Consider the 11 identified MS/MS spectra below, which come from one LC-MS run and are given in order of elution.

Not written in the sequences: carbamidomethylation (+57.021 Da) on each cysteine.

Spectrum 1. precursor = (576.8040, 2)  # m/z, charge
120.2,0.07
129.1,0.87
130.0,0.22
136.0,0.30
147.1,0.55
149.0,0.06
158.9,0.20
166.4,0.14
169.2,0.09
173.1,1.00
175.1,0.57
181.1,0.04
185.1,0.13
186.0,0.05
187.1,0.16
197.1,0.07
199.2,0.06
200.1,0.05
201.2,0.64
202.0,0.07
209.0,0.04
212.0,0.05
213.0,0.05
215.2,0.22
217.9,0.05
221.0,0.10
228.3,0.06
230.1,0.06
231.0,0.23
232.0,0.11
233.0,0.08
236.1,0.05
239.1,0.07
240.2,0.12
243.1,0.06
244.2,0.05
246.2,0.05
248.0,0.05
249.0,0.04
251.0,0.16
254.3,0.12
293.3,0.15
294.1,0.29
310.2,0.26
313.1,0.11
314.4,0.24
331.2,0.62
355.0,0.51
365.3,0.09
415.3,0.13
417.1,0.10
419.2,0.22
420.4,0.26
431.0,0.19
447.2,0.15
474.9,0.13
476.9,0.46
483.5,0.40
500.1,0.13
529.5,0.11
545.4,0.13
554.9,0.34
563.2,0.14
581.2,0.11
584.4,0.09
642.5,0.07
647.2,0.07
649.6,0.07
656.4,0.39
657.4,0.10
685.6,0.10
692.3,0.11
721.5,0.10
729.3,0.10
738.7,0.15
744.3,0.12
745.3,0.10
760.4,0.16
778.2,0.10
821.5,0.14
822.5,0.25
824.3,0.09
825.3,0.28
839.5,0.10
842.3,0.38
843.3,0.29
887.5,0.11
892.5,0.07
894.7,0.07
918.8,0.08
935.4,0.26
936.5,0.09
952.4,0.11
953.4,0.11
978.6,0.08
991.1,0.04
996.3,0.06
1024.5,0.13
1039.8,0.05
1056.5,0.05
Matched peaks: {"y1 +R": 175.1, "y2 +R": 331.2, "y6": 839.5, "y6++": 420.4, "y7 +I": 952.4, "y7++": 476.9, "b2 +TV": 201.2, "b4 +IT": 415.3, "b7 +EYD": 822.5, "b8 +R": 978.6, "y6-H2O": 821.5, "a2": 173.1, "Y immonium": 136.0}
Peptide call: TVITEYDRR
ID confidence: 98%
Formula: C49H81N15O17
Precursor mass error: -0.0 ppm
Bond coverage: 5 of 8
Neutral mass: 1151.593 Da
Residues whose order the peaks leave open: T1-V2, E5-D7

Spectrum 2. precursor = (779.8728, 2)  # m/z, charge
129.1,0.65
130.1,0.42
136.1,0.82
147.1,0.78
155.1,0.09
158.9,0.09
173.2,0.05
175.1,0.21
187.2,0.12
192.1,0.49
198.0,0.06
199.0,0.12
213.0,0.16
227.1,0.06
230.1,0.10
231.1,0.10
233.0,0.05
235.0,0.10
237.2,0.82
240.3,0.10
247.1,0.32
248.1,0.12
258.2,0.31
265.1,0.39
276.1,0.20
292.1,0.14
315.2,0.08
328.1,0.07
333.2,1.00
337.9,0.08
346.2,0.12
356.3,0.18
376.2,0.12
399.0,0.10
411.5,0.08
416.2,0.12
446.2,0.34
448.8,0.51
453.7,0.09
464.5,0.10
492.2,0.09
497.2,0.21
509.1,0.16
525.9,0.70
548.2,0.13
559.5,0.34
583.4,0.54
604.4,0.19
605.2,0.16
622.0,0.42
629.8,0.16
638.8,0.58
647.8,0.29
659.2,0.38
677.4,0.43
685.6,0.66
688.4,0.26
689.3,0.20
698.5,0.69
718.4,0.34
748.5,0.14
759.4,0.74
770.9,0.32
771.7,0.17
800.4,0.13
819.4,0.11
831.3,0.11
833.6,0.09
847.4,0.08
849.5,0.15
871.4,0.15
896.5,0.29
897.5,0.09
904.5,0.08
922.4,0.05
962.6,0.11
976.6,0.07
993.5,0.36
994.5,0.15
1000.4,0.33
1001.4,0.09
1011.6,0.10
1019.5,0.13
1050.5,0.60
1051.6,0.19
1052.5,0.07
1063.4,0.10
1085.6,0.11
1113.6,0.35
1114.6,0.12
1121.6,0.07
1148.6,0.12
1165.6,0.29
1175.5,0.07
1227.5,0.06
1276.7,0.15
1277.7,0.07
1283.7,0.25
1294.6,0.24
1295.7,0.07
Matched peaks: {"y1 +K": 147.1, "y2 +E": 276.1, "y3 +G": 333.2, "y4 +L": 446.2, "y5 +L": 559.5, "y6 +E": 688.4, "y7 +A": 759.4, "y8 +H": 896.5, "y8++": 448.8, "y9 +P": 993.5, "y10 +G": 1050.5, "y10++": 525.9, "y11 +D": 1165.6, "y11++": 583.4, "y12 +E": 1294.6, "y12++": 647.8, "y13++ +T": 698.5, "b2 +YT": 265.1, "b4 +ED": 509.1, "b7 +GPH": 800.4, "b8 +A": 871.4, "b9 +E": 1000.4, "b10 +L": 1113.6, "b12 +LG": 1283.7, "y1-H2O": 129.1, "y3-H2O": 315.2, "y9-NH3": 976.6, "y11-NH3": 1148.6, "b2-H2O": 247.1, "b3-H2O": 376.2, "b5-H2O": 548.2, "a2": 237.2, "precursor-H2O++": 770.9, "y8 iso1": 897.5, "y9 iso1": 994.5, "b9 iso1": 1001.4, "y10 iso1": 1051.6, "b10 iso1": 1114.6, "y12 iso1": 1295.7}
Peptide call: YTEDGPHAELLGEK
ID confidence: 99%
Formula: C68H103N17O25
Precursor mass error: -0.0 ppm
Bond coverage: 13 of 13
Neutral mass: 1557.731 Da
Residues whose order the peaks leave open: none

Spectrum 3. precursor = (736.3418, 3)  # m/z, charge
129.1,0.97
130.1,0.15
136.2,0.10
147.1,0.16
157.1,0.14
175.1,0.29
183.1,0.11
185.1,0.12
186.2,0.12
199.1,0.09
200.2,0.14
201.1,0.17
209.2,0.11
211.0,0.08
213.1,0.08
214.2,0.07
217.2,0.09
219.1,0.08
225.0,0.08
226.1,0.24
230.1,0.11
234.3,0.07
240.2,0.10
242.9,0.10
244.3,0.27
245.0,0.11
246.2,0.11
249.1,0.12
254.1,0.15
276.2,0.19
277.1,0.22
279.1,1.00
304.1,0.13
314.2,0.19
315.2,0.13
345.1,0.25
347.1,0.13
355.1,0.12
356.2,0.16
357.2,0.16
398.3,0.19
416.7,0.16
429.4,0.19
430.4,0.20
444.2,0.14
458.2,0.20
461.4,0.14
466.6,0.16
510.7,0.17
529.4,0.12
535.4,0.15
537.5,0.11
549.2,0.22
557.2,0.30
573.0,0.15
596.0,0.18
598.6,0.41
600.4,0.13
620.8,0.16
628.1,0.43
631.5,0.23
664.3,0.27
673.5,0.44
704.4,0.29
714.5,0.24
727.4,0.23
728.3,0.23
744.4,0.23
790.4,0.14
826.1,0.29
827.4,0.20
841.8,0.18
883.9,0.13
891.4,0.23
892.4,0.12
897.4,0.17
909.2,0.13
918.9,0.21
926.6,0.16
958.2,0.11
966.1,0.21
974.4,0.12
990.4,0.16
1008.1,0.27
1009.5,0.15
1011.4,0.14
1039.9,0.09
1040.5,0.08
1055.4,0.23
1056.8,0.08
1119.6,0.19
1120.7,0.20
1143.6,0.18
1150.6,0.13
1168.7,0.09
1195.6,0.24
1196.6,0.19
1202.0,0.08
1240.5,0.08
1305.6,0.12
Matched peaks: {"y1 +K": 147.1, "y6": 891.4, "y7 +V": 990.4, "y8 +E": 1119.6, "y12++": 790.4, "y13++ +A": 826.1, "y17++": 1039.9, "b2 +KD": 244.3, "b4 +EA": 444.2, "b5 +I": 557.2, "b5++": 279.1, "b6 +A": 628.1, "y1-H2O": 129.1, "y2-H2O": 276.2, "y2-NH3": 277.1, "b2-H2O": 226.1, "b3-H2O": 355.1, "a3": 345.1, "b11-H2O++ or a6": 600.4, "Y immonium": 136.2, "y6 iso1": 892.4}
Peptide call: KDEAIAM[+15.9949]QGQEVYDRYM[+15.9949]K
ID confidence: 99%
Formula: C93H147N25O33S2
Precursor mass error: +0.1 ppm
Bond coverage: 9 of 17
Neutral mass: 2206.004 Da
Residues whose order the peaks leave open: E3-A4, M7-Q10, Y13-M17

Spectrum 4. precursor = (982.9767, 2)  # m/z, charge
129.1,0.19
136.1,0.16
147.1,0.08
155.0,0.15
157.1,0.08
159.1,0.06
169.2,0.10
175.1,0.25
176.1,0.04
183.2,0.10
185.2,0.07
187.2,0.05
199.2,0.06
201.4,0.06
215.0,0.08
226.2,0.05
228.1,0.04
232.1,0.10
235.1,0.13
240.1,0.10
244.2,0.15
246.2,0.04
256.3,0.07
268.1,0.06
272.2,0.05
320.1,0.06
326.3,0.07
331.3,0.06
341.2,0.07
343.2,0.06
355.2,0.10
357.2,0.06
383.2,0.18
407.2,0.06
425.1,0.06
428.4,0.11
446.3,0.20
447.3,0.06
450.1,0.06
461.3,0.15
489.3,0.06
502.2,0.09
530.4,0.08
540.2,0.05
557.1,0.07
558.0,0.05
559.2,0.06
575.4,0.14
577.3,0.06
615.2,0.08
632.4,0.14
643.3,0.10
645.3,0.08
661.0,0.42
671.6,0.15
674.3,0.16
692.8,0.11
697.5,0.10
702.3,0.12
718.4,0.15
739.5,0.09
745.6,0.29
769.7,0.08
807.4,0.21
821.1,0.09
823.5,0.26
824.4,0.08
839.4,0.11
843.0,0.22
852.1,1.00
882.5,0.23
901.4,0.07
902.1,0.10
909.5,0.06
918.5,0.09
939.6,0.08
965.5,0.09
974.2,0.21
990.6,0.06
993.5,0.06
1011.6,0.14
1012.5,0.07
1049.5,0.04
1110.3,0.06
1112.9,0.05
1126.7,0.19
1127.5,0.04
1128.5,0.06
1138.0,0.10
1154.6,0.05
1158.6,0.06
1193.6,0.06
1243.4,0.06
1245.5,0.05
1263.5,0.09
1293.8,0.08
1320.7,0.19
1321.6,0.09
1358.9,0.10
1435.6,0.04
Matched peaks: {"y1 +R": 175.1, "y4 +SAL": 446.3, "y5 +E": 575.4, "y7 +AV": 745.6, "y8 +H": 882.5, "y9 +E": 1011.6, "y10 +D": 1126.7, "y11++ +H": 632.4, "y12 +G": 1320.7, "y12++": 661.0, "y13 +D": 1435.6, "y13++": 718.4, "y15++ +PI": 823.5, "y16++ +G": 852.1, "b3 +YVG": 320.1, "b5 +PI": 530.4, "b6 +D": 645.3, "b7 +G": 702.3, "b8 +H": 839.4, "y1-H2O": 157.1, "y3-H2O": 341.2, "y4-H2O": 428.4, "y9-H2O": 993.5, "y16-H2O++": 843.0, "a2": 235.1, "y6 or a7": 674.3, "precursor-H2O++": 974.2, "y4 iso1": 447.3, "y9 iso1": 1012.5, "y10 iso1": 1127.5, "y12 iso1": 1321.6}
Peptide call: YVGPIDGHDEHAVESALR
ID confidence: 99%
Formula: C85H129N25O29
Precursor mass error: +0.0 ppm
Bond coverage: 12 of 17
Neutral mass: 1963.939 Da
Residues whose order the peaks leave open: Y1-V2, P4-I5, A12-V13, S15-L17

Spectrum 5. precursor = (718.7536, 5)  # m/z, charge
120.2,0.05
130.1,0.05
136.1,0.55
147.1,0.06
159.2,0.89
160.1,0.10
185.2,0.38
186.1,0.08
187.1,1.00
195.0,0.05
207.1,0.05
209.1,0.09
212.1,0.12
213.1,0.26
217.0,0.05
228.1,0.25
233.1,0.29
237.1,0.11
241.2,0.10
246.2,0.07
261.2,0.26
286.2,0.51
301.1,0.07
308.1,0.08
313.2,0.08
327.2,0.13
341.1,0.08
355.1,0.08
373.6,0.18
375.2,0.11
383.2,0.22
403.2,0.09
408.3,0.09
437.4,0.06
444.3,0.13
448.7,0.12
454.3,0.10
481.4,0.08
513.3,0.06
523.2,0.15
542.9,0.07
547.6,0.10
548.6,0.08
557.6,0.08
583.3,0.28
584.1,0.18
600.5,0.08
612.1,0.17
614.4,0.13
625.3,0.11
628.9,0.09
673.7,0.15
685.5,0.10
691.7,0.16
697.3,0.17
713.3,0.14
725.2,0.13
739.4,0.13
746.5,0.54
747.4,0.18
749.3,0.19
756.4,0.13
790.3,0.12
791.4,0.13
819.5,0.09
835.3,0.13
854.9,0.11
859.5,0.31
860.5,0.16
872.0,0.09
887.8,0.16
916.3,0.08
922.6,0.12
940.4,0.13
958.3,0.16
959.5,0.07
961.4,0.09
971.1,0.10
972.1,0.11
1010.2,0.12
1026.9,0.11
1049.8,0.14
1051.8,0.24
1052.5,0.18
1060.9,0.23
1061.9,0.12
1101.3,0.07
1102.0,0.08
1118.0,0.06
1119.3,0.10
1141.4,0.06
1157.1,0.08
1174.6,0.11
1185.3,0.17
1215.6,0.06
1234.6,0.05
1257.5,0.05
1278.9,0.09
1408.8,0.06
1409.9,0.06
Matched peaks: {"y1 +K": 147.1, "y2 +V": 246.2, "y3 +H": 383.2, "y4 +A": 454.3, "y5 +E": 583.3, "y6 +Y": 746.5, "y7 +I": 859.5, "y10 +DTV": 1174.6, "y12 +YA": 1408.8, "y18++": 1049.8, "y20++ +VD": 1157.1, "y21++ +G": 1185.3, "b2 +SV": 187.1, "b3 +V": 286.2, "b5 +IN": 513.3, "y1-NH3": 130.1, "F immonium": 120.2, "Y immonium": 136.1, "W immonium": 159.2, "y6 iso1": 747.4, "y7 iso1": 860.5}
Peptide call: SVVINPYFDWGVDRPPSHDYADTVIYEAHVK
ID confidence: 99%
Formula: C166H237N41O49
Precursor mass error: +0.1 ppm
Bond coverage: 15 of 30
Neutral mass: 3588.732 Da
Residues whose order the peaks leave open: S1-V2, I4-N5, P6-W10, V12-D13, R14-D19, Y20-A21, D22-V24

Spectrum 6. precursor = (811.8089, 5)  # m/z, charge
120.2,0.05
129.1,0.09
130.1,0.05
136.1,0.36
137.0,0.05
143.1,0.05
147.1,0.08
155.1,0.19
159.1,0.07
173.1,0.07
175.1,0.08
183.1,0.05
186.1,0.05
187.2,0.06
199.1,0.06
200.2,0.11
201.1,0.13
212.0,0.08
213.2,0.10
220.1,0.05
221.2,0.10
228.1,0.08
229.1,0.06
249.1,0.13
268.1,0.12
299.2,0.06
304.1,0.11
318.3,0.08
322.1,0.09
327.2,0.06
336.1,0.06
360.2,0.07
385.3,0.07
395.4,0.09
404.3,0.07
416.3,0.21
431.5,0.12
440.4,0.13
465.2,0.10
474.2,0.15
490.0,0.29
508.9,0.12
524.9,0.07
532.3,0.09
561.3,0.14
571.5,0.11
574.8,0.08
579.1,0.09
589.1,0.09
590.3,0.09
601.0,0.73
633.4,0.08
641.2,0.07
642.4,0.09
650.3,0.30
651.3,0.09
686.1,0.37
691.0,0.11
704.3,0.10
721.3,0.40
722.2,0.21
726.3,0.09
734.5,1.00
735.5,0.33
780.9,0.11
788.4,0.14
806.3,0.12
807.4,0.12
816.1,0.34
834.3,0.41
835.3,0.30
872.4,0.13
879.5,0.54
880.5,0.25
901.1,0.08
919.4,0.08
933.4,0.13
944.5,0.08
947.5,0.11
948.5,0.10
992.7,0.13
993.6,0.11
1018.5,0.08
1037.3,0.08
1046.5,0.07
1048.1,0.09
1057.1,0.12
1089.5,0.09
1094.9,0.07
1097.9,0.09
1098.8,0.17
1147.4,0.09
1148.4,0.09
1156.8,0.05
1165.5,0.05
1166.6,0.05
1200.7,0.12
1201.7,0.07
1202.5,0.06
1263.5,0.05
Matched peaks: {"y1 +R": 175.1, "y3++ +AA": 159.1, "y4 +V": 416.3, "y8": 879.5, "y8++": 440.4, "y9++ +H": 508.9, "y11 +PS": 1200.7, "y11++": 601.0, "y13++ +GL": 686.1, "y14++ +P": 734.5, "y15++ +Y": 816.1, "b2 +[-17.0265]-QH": 249.1, "b3 +S": 336.1, "b4 +E": 465.2, "b5 +N": 579.1, "b6 +A": 650.3, "b7 +A": 721.3, "b8 +L": 834.3, "b9 +I": 947.5, "b9++": 474.2, "b10 +A": 1018.5, "b19++": 992.7, "b22++ +QTV": 1156.8, "y2-H2O": 228.1, "y3-H2O": 299.2, "b5-H2O": 561.3, "a2": 221.2, "a9": 919.4, "b7-NH3 or b13++": 704.3, "F immonium": 120.2, "Y immonium": 136.1, "b6 iso1": 651.3, "b7 iso1": 722.2, "y8 iso1": 880.5, "y11 iso1": 1201.7}
Peptide call: [-17.0265]-QHSENAALIAEFLDGHPAVQTVLYPGLPSHPNHDVAAR
ID confidence: 99%
Formula: C181H272N52O55
Precursor mass error: -0.1 ppm
Bond coverage: 20 of 37
Neutral mass: 4054.008 Da
Residues whose order the peaks leave open: Q1-H2, E11-V19, Q20-V22, G26-L27, P28-S29, P31-D34

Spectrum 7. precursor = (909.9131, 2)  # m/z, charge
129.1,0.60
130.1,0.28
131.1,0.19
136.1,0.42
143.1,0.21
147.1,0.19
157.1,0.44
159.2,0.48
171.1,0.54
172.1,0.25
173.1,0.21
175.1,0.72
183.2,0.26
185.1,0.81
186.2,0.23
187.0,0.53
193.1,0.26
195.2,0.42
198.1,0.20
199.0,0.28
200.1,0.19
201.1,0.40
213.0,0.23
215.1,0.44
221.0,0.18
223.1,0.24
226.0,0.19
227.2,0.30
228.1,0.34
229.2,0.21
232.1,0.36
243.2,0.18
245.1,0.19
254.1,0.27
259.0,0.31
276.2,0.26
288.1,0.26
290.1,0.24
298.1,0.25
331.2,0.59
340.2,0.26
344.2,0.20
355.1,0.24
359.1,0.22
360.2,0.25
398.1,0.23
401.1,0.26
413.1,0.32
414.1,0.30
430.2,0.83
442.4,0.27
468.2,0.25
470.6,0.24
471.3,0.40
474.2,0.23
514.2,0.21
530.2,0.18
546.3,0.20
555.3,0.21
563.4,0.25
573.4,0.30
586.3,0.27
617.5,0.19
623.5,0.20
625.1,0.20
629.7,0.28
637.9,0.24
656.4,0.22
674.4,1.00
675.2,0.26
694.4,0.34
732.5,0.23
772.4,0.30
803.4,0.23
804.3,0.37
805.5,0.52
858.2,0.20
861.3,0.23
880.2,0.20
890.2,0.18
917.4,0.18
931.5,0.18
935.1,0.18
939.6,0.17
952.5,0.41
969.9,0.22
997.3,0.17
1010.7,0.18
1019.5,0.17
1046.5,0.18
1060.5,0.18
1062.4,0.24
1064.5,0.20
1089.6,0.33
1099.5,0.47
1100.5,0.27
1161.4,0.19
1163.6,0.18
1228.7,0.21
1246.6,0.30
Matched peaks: {"y1 +R": 175.1, "y2 +T": 276.2, "y4 +PG": 430.2, "y6 +PF": 674.4, "y7 +M": 805.5, "y8 +F": 952.5, "y9 +F": 1099.5, "y10 +E": 1228.7, "b2 +LA": 185.1, "b3-H2O": 254.1, "a4": 359.1, "a2 or y1-H2O": 157.1, "y6 iso1": 675.2, "y9 iso1": 1100.5}
Peptide call: LASDM[+15.9949]GEFFMPFPGTR
ID confidence: 99%
Formula: C82H119N19O24S2
Precursor mass error: -0.0 ppm
Bond coverage: 9 of 15
Neutral mass: 1817.812 Da
Residues whose order the peaks leave open: L1-A2, S3-G6, P11-F12, P13-G14

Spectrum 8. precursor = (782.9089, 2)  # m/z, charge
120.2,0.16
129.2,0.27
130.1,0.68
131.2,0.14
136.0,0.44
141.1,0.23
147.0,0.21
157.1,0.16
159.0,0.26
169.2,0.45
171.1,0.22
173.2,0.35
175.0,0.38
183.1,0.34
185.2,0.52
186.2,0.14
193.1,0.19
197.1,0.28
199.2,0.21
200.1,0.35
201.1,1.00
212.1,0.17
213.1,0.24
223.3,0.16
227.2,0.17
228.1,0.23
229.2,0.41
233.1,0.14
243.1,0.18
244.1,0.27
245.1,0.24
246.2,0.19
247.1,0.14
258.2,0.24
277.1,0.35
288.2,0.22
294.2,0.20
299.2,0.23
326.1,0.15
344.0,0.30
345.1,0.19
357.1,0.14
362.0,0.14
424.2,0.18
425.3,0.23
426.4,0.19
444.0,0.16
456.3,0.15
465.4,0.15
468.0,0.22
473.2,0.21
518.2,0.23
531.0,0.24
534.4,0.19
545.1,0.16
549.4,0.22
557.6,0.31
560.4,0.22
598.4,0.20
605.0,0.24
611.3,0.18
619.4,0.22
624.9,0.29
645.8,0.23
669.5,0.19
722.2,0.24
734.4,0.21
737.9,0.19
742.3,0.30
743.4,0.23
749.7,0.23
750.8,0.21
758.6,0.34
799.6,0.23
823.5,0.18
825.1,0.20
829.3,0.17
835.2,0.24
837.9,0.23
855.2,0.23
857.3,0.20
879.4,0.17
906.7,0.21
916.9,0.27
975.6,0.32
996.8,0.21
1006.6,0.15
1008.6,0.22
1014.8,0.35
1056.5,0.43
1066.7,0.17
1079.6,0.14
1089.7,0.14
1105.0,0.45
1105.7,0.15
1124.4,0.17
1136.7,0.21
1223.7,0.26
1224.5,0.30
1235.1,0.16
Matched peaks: {"y1 +K": 147.0, "y4 +ELE": 518.2, "y5 +T": 619.4, "y7 +FI": 879.4, "y8 +E": 1008.6, "y9 +A": 1079.6, "y11 +GS": 1223.7, "b2 +LD": 229.2, "y1-H2O": 129.2, "a2": 201.1, "F immonium": 120.2}
Peptide call: LDIGSAEFITELEK
ID confidence: 90%
Formula: C70H113N15O25
Precursor mass error: +0.0 ppm
Bond coverage: 8 of 13
Neutral mass: 1563.803 Da
Residues whose order the peaks leave open: L1-D2, G4-S5, F8-I9, E11-E13

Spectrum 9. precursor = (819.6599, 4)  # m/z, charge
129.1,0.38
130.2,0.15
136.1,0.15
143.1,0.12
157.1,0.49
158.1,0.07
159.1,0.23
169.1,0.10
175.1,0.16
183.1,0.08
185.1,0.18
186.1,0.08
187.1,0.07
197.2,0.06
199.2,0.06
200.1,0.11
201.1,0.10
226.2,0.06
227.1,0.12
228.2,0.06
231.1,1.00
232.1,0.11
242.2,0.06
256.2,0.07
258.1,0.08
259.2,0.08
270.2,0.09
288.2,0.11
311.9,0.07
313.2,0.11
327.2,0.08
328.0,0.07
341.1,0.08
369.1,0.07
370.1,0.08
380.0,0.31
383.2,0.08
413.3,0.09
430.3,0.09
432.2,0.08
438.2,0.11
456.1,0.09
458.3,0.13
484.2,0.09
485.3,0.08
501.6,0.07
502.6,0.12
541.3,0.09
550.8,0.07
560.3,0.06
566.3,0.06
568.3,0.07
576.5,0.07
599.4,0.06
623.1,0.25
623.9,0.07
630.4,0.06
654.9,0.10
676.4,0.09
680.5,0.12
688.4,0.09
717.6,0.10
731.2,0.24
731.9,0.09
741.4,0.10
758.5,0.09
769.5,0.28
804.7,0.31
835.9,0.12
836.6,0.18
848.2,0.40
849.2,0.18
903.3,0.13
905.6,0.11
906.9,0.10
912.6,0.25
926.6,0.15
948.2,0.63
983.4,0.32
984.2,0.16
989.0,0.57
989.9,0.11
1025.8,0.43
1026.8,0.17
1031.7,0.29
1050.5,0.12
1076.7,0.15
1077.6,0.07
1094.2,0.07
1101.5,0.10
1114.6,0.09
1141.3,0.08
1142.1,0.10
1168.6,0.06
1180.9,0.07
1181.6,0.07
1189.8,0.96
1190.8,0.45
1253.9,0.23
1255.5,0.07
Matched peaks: {"y1 +R": 175.1, "y2 +L": 288.2, "y6": 758.5, "y6++": 380.0, "y9++ +EED": 566.3, "y11++ +DL": 680.5, "y13++ +FT": 804.7, "y14++ +S": 848.2, "y15++ +E": 912.6, "y16++ +A": 948.2, "y17++ +A": 983.4, "y18++ +W": 1076.7, "y19++ +E": 1141.3, "y20++ +P": 1189.8, "y21++ +K": 1253.9, "y24+++ +TGI": 926.6, "b2 +AI": 185.1, "b3 +Q": 313.2, "b4 +G": 370.1, "y2-H2O": 270.2, "y6-NH3": 741.4, "y9-NH3": 1114.6, "a2 or y1-H2O": 157.1, "W immonium": 159.1}
Peptide call: AIQGETGIKPEWAAESFTDLEEDVRQSLR
ID confidence: 99%
Formula: C142H223N39O50
Precursor mass error: -0.0 ppm
Bond coverage: 18 of 28
Neutral mass: 3274.610 Da
Residues whose order the peaks leave open: A1-I2, T6-I8, F17-T18, D19-L20, E21-D23, V24-S27

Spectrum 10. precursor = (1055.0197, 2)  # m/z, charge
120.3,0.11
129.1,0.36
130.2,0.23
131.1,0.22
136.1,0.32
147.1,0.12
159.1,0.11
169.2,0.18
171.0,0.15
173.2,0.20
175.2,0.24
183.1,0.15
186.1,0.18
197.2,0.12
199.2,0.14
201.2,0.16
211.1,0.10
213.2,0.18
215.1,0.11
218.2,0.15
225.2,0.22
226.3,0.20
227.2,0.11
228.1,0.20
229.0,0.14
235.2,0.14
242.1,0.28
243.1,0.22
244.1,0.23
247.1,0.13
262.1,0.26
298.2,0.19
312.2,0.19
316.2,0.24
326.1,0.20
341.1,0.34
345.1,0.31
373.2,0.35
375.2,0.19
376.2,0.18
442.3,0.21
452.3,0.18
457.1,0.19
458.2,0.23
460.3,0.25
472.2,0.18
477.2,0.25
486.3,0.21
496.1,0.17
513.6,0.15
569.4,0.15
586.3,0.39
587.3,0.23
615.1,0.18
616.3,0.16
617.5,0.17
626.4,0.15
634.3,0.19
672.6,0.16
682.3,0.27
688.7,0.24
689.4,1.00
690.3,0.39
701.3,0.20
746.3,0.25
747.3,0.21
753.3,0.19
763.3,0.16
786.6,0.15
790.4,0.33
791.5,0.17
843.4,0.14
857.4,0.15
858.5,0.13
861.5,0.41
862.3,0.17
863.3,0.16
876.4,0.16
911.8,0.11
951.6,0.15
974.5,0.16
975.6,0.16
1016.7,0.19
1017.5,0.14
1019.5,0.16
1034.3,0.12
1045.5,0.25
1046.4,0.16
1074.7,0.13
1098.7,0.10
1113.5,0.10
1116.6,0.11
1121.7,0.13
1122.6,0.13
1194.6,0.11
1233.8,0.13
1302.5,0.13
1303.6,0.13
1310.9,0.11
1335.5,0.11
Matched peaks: {"y1 +K": 147.1, "y2 +A": 218.2, "y4 +QM": 477.2, "y6 +PD": 689.4, "y7 +T": 790.4, "y8 +A": 861.5, "y9 +I": 974.5, "y10 +A": 1045.5, "y11 +A": 1116.6, "b2 +IQ": 242.1, "b6": 616.3, "y1-H2O": 129.1, "y8-H2O": 843.4, "b5-NH3": 486.3, "y6 iso1": 690.3, "y7 iso1": 791.5, "y8 iso1": 862.3}
Peptide call: IQGGFLDFDAAIATPDQMAK
ID confidence: 99%
Formula: C94H145N23O30S
Precursor mass error: +0.0 ppm
Bond coverage: 11 of 19
Neutral mass: 2108.025 Da
Residues whose order the peaks leave open: I1-Q2, G3-L6, D7-D9, P15-D16, Q17-M18

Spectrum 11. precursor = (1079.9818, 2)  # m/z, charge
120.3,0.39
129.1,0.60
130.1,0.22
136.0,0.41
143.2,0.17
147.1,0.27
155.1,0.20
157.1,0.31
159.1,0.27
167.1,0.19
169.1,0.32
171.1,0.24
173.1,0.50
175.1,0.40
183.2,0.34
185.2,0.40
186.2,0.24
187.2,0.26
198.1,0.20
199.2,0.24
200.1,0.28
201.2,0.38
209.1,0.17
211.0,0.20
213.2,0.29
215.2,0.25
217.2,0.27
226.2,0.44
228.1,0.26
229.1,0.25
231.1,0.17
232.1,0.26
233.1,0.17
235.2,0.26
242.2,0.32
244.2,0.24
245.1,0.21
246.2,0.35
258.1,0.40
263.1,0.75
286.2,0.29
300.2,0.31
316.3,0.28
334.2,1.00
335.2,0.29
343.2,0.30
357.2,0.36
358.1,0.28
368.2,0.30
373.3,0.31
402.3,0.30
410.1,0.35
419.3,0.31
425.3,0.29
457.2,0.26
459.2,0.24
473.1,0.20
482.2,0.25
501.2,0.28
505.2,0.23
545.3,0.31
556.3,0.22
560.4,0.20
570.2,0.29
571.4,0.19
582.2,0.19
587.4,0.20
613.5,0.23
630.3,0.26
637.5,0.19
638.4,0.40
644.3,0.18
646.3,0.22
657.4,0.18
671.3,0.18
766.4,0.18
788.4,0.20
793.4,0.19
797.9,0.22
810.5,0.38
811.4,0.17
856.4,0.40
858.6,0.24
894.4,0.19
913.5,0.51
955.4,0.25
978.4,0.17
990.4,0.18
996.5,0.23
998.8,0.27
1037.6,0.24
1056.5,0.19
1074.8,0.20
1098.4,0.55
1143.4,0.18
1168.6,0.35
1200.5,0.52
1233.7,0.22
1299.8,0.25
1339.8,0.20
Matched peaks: {"y1 +K": 147.1, "y2 +V": 246.2, "y6": 638.4, "y8 +GD": 810.5, "y9 +W": 996.5, "y10++ +D": 556.3, "y11 +G": 1168.6, "y18++": 913.5, "b2 +FD": 263.1, "b3 +A": 334.2, "y1-H2O": 129.1, "y2-H2O": 228.1, "y8-NH3": 793.4, "a2": 235.2, "W immonium": 159.1, "y8 iso1": 811.4}
Peptide call: FDALGLGDSDGDWGDGSFTVK
ID confidence: 99%
Formula: C95H135N23O35
Precursor mass error: -0.0 ppm
Bond coverage: 9 of 20
Neutral mass: 2157.949 Da
Residues whose order the peaks leave open: F1-D2, L4-D10, G14-D15, G16-T19

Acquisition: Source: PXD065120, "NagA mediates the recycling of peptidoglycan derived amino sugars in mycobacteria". Material from Mycolicibacterium smegmatis was analysed. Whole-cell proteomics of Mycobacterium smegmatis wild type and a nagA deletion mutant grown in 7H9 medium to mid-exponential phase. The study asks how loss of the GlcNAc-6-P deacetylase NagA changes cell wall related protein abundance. Proteins were cut into peptides with trypsin. The measurements were made on Orbitrap Fusion. MS2 resolution: low (0.5 m/z tolerance).